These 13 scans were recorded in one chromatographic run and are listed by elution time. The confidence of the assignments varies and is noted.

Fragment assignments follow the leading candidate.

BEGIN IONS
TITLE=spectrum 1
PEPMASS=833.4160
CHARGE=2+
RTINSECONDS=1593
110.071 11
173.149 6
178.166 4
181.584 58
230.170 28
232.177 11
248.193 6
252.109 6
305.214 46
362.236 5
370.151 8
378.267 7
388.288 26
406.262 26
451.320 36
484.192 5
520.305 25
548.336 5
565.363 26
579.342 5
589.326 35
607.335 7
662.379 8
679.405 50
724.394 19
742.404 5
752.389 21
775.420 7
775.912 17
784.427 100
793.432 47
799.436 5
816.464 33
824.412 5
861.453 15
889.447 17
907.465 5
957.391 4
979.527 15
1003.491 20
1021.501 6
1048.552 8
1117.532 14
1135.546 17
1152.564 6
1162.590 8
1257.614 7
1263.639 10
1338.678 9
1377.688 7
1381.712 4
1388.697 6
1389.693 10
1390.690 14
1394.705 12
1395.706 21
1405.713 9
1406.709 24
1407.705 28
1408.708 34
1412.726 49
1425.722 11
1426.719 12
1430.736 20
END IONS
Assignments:
ion	m/z
y1 +K(+304.21)	451.32
y2 +N	565.36
y3 +N	679.41
y4 +H	816.46
y5 +Y	979.53
b1 +(+304.21)-T	406.26
b2 +N	520.31
y2-NH3	548.34
y3-NH3	662.38
y4-NH3	799.44
y6-H3PO4	1048.55
y7-H3PO4	1162.59
b3-H3PO4	589.33
b4-H3PO4	752.39
b5-H3PO4	889.45
b6-H3PO4	1003.49
b7-H3PO4	1117.53
a1	378.27
prec-H3PO4(2+)	784.43
prec-H2O(2+)	824.41
internal HN	252.11
Imm-H	110.07
tag ion	305.21
Suggested sequence: (+304.21)-TNS(+79.97)YHNNK(+304.21) (99%)
Error: +0.3 ppm; Matched intensity: 47%; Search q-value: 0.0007; Residues whose order the peaks leave open: none

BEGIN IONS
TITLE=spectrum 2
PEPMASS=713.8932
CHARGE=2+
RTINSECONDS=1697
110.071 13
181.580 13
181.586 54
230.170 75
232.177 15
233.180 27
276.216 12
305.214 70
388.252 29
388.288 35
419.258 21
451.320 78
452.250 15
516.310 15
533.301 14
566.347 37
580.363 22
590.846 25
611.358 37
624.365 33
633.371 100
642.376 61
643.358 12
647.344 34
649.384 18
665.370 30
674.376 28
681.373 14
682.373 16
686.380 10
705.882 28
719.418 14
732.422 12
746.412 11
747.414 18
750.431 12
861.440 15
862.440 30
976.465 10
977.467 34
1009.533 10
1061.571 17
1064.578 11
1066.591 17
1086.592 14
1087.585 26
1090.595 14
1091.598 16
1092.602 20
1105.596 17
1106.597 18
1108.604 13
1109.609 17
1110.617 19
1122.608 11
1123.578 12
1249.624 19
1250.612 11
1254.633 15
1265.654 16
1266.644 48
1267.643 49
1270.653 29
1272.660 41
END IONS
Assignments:
ion	m/z
y1 +K(+304.21)	451.32
y2 +D	566.35
y3 +D	681.37
b1 +(+304.21)-N	419.26
b2 +N	533.30
b3 +N	647.34
b4 +V	746.41
b5 +D	861.44
b6 +D	976.47
tag ion	305.21
Suggested sequence: (+304.21)-NNNVDDK(+304.21) (90%)
Error: +0.7 ppm; Matched intensity: 19%; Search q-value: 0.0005; Residues whose order the peaks leave open: none

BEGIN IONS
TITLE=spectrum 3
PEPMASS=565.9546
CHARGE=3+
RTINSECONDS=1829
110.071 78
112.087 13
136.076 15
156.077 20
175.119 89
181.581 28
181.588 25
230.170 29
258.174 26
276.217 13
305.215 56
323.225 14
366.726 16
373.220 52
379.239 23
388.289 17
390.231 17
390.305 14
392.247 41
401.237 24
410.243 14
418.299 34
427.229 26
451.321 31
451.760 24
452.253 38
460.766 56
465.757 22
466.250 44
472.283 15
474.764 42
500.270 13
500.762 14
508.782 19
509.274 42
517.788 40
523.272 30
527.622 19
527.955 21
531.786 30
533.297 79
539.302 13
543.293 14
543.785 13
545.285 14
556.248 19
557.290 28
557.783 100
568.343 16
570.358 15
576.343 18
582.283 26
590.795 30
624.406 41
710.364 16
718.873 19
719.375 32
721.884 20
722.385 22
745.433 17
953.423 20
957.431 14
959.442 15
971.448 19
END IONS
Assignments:
ion	m/z
y1 +R	175.12
y4(2+) +ALR	258.17
y6 +TE	745.43
y6(2+)	373.22
b1 +(+304.21)-L	418.30
y10-H3PO4(2+)	590.80
b5-H3PO4(2+)	427.23
a1	390.31
prec-H3PO4(3+)	533.30
Imm-H	110.07
Imm-R-NH3	112.09
tag ion	305.22
Suggested sequence: (+304.21)-LHS(+79.97)NDTEALRR (90%)
Error: -0.4 ppm; Matched intensity: 28%; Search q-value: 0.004; Residues whose order the peaks leave open: H2-D5, T6-E7, A8-R10

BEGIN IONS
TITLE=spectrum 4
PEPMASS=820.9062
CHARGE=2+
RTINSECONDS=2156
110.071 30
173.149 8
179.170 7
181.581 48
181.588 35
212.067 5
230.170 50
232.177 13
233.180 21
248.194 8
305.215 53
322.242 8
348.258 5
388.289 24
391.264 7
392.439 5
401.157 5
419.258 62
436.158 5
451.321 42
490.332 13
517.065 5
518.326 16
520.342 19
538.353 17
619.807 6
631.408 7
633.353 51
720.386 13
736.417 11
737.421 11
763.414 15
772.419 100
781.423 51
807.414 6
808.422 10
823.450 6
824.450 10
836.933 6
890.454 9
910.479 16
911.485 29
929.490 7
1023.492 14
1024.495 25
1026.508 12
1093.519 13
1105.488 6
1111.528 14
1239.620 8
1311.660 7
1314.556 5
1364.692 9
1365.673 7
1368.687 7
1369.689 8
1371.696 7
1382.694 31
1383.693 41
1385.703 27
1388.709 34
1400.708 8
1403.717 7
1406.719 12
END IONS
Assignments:
ion	m/z
y1 +K(+304.21)	451.32
b1 +(+304.21)-N	419.26
b2 +V	518.33
b3 +D	633.35
b4 +S	720.39
b5 +S	807.41
b7 +TD	1023.49
y2-H3PO4	520.34
y4-H3PO4	736.42
y5-H3PO4	823.45
y6-H3PO4	910.48
b6-H2O	890.45
a1	391.26
a2	490.33
tag ion	305.22
Suggested sequence: (+304.21)-NVDSSTDS(+79.97)K(+304.21) (75%) / (+304.21)-NVDSST(+79.97)DSK(+304.21) (20%)
The peaks do not settle the modification site.

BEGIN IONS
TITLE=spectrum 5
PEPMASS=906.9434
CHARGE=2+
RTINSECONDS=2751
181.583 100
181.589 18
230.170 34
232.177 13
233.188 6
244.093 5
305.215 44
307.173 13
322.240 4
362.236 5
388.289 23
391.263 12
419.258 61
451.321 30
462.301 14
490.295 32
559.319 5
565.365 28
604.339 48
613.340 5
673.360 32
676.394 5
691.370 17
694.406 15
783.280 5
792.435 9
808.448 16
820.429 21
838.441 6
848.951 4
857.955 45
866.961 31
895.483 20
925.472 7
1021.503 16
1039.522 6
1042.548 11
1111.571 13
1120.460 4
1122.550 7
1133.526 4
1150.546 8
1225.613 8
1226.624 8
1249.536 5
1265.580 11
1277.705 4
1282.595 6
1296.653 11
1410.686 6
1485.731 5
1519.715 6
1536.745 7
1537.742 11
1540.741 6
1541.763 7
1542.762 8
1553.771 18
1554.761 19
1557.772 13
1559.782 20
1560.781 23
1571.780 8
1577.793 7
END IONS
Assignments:
ion	m/z
y1 +K(+304.21)	451.32
y2 +N	565.37
y3 +E	694.41
y4 +N	808.45
b1 +(+304.21)-N	419.26
b2 +A	490.30
b3 +N	604.34
b4 +S	691.37
b5 +F	838.44
y3-H2O	676.39
y7-H3PO4	1111.57
y8-H3PO4	1225.61
y9-H3PO4	1296.65
b4-H2O	673.36
b5-H2O	820.43
b7-H3PO4	1021.50
b8-H3PO4	1150.55
a1	391.26
a2	462.30
prec-H3PO4(2+)	857.96
internal NE	244.09
tag ion	305.22
y8-H3PO4 M+1	1226.62
Suggested sequence: (+304.21)-NANSFS(+79.97)NENK(+304.21) (50%) / (+304.21)-NANS(+79.97)FSNENK(+304.21) (50%)
The peaks do not settle the modification site.

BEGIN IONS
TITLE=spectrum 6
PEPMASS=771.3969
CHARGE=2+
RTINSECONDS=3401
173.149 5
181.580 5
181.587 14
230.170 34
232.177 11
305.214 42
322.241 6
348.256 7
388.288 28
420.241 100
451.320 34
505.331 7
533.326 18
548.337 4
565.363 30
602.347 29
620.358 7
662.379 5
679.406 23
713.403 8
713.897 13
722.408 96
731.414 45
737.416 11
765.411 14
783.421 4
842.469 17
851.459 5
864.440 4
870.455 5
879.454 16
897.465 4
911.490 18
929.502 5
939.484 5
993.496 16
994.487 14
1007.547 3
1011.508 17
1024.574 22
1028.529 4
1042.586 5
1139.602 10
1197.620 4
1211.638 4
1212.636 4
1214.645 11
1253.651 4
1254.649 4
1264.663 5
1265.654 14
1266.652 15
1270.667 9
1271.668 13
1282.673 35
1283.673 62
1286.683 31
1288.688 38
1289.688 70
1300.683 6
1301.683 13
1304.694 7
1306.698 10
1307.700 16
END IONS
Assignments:
ion	m/z
y1 +K(+304.21)	451.32
y2 +N	565.36
y3 +N	679.41
y4 +Y	842.47
b1 +(+304.21)-D	420.24
b2 +I	533.33
y2-NH3	548.34
y3-NH3	662.38
y5-H3PO4	911.49
y6-H3PO4	1024.57
b3-H3PO4	602.35
b4-H3PO4	765.41
b5-H3PO4	879.45
b6-H3PO4	993.50
a2	505.33
prec-H3PO4(2+)	722.41
tag ion	305.21
Suggested sequence: (+304.21)-DIS(+79.97)YNNK(+304.21) (90%) / (+304.21)-DLS(+79.97)YNNK(+304.21) (5%)
These differ only by I and L, which have the same mass.
Error: +0.6 ppm; Matched intensity: 43%; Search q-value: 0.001; Residues whose order the peaks leave open: none

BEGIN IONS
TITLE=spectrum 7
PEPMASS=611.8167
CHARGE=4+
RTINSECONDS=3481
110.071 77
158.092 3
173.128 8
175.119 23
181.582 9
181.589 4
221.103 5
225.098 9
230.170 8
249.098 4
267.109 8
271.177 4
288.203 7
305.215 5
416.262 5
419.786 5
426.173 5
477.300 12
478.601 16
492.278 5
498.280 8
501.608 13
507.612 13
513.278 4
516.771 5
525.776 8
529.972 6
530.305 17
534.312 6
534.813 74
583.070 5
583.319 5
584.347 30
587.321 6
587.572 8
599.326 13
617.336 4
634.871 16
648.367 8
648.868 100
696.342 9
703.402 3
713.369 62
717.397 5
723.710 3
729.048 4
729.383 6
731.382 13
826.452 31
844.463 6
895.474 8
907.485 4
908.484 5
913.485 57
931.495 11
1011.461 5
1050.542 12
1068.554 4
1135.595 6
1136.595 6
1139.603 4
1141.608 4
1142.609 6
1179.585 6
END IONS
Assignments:
ion	m/z
y1 +R	175.12
y2 +I	288.20
y3 +Q	416.26
y4 +N	530.31
y8	1011.46
b2(2+) +(+304.21)-TK(+304.21)	419.79
b3(2+) +D	477.30
b4(2+) +D	534.81
b5(2+) +V	584.35
b6(2+) +E	648.87
b7(2+) +H	717.40
b7(3+)	478.60
b8(3+) +S	507.61
b10(3+) +IN	583.32
y1-NH3	158.09
y2-NH3	271.18
y4-NH3	513.28
y5-H3PO4	599.33
y6-H3PO4	713.37
y7-H3PO4	826.45
y8-H3PO4	913.49
y9-H3PO4	1050.54
y9-H3PO4(2+)	525.78
y10-H3PO4	1179.59
prec-H3PO4(4+)	587.32
internal HS	225.10
internal EH-H2O	249.10
internal EH	267.11
Imm-H	110.07
tag ion	305.22
prec-H3PO4(4+) M+1	587.57
Suggested sequence: (+304.21)-TK(+304.21)DDVEHSINS(+79.97)NQIR (65%) / (+304.21)-TK(+304.21)DDVEHS(+79.97)INSNQIR (30%)
The peaks do not settle the modification site.

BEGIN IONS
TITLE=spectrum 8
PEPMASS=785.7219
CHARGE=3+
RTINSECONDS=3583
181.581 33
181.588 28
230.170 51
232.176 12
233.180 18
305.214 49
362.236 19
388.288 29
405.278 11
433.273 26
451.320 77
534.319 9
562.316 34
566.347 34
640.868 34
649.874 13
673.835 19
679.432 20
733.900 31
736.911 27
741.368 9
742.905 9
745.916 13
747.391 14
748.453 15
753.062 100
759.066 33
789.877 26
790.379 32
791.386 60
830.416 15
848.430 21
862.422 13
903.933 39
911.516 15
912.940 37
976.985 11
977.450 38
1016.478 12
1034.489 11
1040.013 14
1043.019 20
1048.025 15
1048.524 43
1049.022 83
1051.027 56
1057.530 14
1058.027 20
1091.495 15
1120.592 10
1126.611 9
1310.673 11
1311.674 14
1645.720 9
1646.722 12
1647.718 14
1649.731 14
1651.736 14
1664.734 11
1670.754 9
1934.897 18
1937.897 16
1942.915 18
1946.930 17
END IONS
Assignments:
ion	m/z
y1 +K(+304.21)	451.32
y2 +D	566.35
y3 +I	679.43
b1 +(+304.21)-G	362.24
b2 +A	433.27
b3 +E	562.32
b6 +GGD	791.39
b7 +A	862.42
b8 +D	977.45
b9 +N	1091.50
b11(2+) +VR	673.84
y4-H3PO4	748.45
y5-H3PO4	911.52
y8-H3PO4(2+)	640.87
y10-H3PO4(2+)	733.90
y13-H3PO4(2+)	848.43
b13-H3PO4(2+)	789.88
b15-H3PO4(2+)	903.93
a2	405.28
a3	534.32
prec-H3PO4(3+)	753.06
tag ion	305.21
b13-H3PO4(2+) M+1	790.38
Suggested sequence: (+304.21)-GAEGGDADNVRYS(+79.97)IDK(+304.21) (99%)
Error: +1.6 ppm; Matched intensity: 47%; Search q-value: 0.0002; Residues whose order the peaks leave open: G4-D6, V10-R11, Y12-S13

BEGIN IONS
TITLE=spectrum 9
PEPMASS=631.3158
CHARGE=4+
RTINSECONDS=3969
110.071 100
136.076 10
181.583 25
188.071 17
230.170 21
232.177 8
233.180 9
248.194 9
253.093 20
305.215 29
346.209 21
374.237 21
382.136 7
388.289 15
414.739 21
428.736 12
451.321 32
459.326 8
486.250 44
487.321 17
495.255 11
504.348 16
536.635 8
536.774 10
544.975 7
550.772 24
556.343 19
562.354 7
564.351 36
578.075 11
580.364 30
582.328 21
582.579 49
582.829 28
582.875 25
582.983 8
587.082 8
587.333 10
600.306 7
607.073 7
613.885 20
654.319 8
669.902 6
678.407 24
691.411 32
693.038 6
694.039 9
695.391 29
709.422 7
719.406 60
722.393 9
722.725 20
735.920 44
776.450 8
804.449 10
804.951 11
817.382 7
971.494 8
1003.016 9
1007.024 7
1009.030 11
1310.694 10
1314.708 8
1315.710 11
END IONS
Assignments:
ion	m/z
y1 +K(+304.21)	451.32
y2 +E	580.36
y3 +D	695.39
y4(2+) +K(+304.21)	564.35
y5(2+) +V	613.89
y6(2+) +E	678.41
y7(2+) +D	735.92
y8(2+) +H	804.45
y8(3+)	536.64
y2-H2O	562.35
b2-H3PO4	487.32
b3-H3PO4	654.32
b4-H3PO4	817.38
internal HDE	382.14
internal DEVK(+304.21)	776.45
Imm-H	110.07
Imm-Y	136.08
tag ion	305.22
y8(2+) M+1	804.95
Suggested sequence: (+304.21)-S(+79.97)LS(+79.97)YHDEVK(+304.21)DEK(+304.21) (95%)
Error: +0.7 ppm; Matched intensity: 38%; Residues whose order the peaks leave open: S1-Y4

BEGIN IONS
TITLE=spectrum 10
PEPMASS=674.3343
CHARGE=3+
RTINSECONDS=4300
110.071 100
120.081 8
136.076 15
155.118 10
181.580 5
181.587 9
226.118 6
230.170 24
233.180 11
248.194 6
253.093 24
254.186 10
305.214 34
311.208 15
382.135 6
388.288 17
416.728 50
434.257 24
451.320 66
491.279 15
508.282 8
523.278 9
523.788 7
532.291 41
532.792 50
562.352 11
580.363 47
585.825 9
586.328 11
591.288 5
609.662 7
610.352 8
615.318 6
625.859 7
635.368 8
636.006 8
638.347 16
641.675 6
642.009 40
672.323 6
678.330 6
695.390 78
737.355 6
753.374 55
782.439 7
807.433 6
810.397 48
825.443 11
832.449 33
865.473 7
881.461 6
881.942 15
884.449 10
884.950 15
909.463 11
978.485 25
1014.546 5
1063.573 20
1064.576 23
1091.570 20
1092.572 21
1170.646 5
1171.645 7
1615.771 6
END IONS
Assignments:
ion	m/z
y1 +K(+304.21)	451.32
y2 +E	580.36
y3 +D	695.39
y4 +H	832.45
y4(2+)	416.73
b1 +(+304.21)-E	434.26
b2 +G	491.28
b3 +F	638.35
b4 +D	753.37
b5 +G	810.40
b6 +V	909.46
y2-H2O	562.35
y6-H3PO4	1014.55
y8-H3PO4	1170.65
y8-H3PO4(2+)	585.83
b7-H3PO4	978.49
b8-H3PO4	1091.57
a3	610.35
prec-H3PO4(3+)	641.68
internal HD	253.09
internal HDE	382.14
Imm-H	110.07
Imm-F	120.08
tag ion	305.21
y8-H3PO4(2+) M+1	586.33
b8-H3PO4 M+1	1092.57
y8-H3PO4 M+1	1171.65
Suggested sequence: (+304.21)-EGFDGVS(+79.97)IHDEK(+304.21) (99%)
Error: +0.5 ppm; Matched intensity: 61%; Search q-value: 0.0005; Residues whose order the peaks leave open: S7-I8

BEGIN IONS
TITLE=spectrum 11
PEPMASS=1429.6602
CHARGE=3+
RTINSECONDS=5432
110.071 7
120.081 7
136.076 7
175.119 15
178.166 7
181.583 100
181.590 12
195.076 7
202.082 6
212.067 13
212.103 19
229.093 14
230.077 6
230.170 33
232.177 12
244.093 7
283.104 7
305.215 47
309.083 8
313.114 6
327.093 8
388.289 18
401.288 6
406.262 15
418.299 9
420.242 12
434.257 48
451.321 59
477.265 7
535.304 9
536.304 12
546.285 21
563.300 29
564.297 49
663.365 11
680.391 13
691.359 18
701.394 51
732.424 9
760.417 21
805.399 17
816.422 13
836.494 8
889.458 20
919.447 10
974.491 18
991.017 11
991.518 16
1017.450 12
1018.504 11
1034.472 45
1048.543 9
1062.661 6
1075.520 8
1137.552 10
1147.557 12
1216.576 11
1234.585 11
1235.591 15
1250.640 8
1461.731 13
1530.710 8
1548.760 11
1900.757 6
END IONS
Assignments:
ion	m/z
y1 +K(+304.21)	451.32
y3 +ND	680.39
y4 +R	836.49
y6 +IL	1062.66
b1 +(+304.21)-E	434.26
b2 +E	563.30
b3 +Q	691.36
b4 +N	805.40
b5 +N	919.45
b6 +D	1034.47
b7 +L	1147.56
b8 +S	1234.59
b6-NH3	1017.45
b8-H2O	1216.58
a1	406.26
a2	535.30
a3	663.37
Imm-F	120.08
Imm-Y	136.08
tag ion	305.22
b8 M+1	1235.59
Suggested sequence: (+304.21)-EEQNNDLSVFS(+79.97)SNEESNPNNNNSNYILRNDK(+304.21) (25%) / (+304.21)-EEQNNDLSVFSS(+79.97)NEESNPNNNNSNYILRNDK(+304.21) (20%) / (+304.21)-EEQNNDLSVFSSNEES(+79.97)NPNNNNSNYILRNDK(+304.21) (20%) / (+304.21)-EEQNNDLSVFSSNEESNPNNNNS(+79.97)NYILRNDK(+304.21) (15%)
The peaks do not settle the modification site.

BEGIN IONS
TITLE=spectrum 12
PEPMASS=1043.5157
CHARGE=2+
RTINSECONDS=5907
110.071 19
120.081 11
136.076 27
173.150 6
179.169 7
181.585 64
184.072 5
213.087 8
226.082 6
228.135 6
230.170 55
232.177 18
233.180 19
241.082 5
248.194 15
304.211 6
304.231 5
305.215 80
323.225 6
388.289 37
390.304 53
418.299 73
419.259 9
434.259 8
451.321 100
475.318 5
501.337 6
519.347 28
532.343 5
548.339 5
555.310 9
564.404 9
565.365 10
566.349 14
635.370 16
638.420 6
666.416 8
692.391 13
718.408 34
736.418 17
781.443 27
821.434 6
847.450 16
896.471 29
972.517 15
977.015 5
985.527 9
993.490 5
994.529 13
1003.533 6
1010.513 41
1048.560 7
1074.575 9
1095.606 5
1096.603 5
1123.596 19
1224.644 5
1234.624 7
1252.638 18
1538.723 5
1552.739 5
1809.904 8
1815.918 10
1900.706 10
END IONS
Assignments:
ion	m/z
y1 +K(+304.21)	451.32
y2 +D	566.35
b1 +(+304.21)-I	418.30
b2 +T	519.35
b3 +F	666.42
b4 +D	781.44
b5 +D	896.47
b6 +N	1010.51
b7 +I	1123.60
b8 +E	1252.64
y2-H2O	548.34
y3-H3PO4	635.37
y4-H3PO4	736.42
b2-H2O	501.34
b6-NH3	993.49
b8-H2O	1234.62
a1	390.30
a3	638.42
a7	1095.61
a8	1224.64
prec-H3PO4(2+)	994.53
internal NI	228.14
Imm-F	120.08
tag ion	305.22
a7 M+1	1096.60
Suggested sequence: (+304.21)-ITFDDNIETS(+79.97)DK(+304.21) (95%)
Error: +0.2 ppm; Matched intensity: 53%; Residues whose order the peaks leave open: T9-S10

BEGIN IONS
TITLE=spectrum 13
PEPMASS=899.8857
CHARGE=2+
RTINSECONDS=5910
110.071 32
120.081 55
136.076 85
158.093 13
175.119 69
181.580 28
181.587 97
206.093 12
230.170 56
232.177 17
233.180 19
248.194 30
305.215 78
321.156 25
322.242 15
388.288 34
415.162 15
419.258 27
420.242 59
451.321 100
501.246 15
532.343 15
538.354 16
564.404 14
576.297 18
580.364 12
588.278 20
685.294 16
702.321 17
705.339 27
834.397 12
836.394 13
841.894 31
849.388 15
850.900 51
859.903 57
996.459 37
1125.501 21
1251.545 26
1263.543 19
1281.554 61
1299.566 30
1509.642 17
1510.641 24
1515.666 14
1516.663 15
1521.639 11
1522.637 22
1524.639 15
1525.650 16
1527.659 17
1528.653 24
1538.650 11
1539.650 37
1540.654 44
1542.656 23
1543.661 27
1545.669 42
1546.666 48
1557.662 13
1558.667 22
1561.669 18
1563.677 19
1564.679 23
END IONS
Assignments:
ion	m/z
y1 +R	175.12
y3 +YY	501.25
y4 +S	588.28
y5 +N	702.32
y6 +F	849.39
y7 +F	996.46
y8 +E	1125.50
b1 +(+304.21)-D	420.24
y1-NH3	158.09
y2-NH3	321.16
y5-NH3	685.29
y10-H3PO4	1281.55
b3-H3PO4	576.30
b4-H3PO4	705.34
prec-H3PO4(2+)	850.90
Imm-F	120.08
Imm-Y	136.08
tag ion	305.22
Suggested sequence: (+304.21)-DSS(+79.97)EFFNSYYR (85%) / (+304.21)-DS(+79.97)SEFFNSYYR (10%)
The peaks do not settle the modification site.
Error: -0.2 ppm; Matched intensity: 36%; Residues whose order the peaks leave open: S2-S3

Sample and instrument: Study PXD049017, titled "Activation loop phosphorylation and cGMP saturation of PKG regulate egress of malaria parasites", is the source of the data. Derived from Plasmodium falciparum 3D7. The study examines how stimulation loop phosphorylation (T695) and cGMP binding regulate the Plasmodium falciparum cGMP-dependent protein kinase PKG during egress. Schizonts from a PKG-GFP control line and rapamycin-treated T695A and T695E mutant lines were synchronised with compound 2, released for 15 minutes, and profiled by TMTpro 18-plex phosphoproteomics. All conditions are mixed in each run. Conditions of this sample: strain: 3D7; material: schizonts; treatment: compound 2 for 2 h then washout for 15 min; extract: phosphopeptides (SMOAC TiO2 and Fe-NTA), high pH reversed-phase fraction; tmt mix: PKG-GFP control, pkg T695A and pkg T695E lines (rapamycin treated), 3 biological x 2 technical replicates; fraction: 4. Protease for the digest: trypsin. MS2 spectra: HCD, acquired on Orbitrap Eclipse.